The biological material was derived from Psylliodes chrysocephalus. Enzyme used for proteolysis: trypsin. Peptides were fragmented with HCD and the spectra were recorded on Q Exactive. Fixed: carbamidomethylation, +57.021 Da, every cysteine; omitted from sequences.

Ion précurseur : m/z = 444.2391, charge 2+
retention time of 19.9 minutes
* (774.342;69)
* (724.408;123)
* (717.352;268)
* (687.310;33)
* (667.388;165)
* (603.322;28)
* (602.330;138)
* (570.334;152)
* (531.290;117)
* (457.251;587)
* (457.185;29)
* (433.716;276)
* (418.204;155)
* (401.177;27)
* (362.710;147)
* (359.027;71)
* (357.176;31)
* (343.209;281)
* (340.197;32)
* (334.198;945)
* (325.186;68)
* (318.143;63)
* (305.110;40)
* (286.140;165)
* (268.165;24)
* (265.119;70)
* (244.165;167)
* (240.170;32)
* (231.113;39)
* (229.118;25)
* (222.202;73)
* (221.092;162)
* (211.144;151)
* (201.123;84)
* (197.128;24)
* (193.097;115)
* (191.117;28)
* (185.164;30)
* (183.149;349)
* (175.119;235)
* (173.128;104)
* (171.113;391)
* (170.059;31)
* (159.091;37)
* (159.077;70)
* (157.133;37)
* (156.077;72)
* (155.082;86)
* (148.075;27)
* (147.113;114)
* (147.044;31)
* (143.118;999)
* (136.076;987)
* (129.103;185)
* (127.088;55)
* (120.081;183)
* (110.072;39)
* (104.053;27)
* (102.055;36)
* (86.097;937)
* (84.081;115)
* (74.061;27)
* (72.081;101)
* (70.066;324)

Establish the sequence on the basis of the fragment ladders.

The precursor ion at m/z 444.2391 carries charge 2+, so its neutral mass is 886.464 Da.

y ladder, starting at 19.018 for water plus a proton, read from the C-terminus:
y1 175.119: +156.101 = R
y3 343.209: +168.090 = a gap, perhaps A + P
y4 457.251: +114.042 = N
y5 570.334: +113.083 = L/I
y6 667.388: +97.054 = P
y7 724.408: +57.020 = G
Subtracting the last y ion from MH+: 163.06 = Y

From a start of one proton (1.007), the b ions read from the N-terminal end:
b2 221.092: +220.085 = a gap, perhaps G + Y
b3 318.143: +97.051 = P

Partial sequence: YGPLN[gap 168.090]R. Mass does not tell L from I, so L stands for either.

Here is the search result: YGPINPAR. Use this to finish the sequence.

168.090 = PA (calculated 168.090)
Whole peptide: calculated 886.466 Da, measured 886.464.

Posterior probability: 99%
Explained peaks: 175.12 y1 | 343.21 y3 | 457.25 y4 | 570.33 y5 | 667.39 y6 | 334.20 y6²⁺ | 724.41 y7 | 362.71 y7²⁺ | 221.09 b2 | 318.14 b3 | 193.10 a2 | 127.09 int(GP-CO) | 155.08 int(GP) | 183.15 int(PI-CO) | 211.14 int(PI) | 268.17 int(GPI) | 325.19 int(PIN) | 70.07 imm P | 86.10 imm L/I | 136.08 imm Y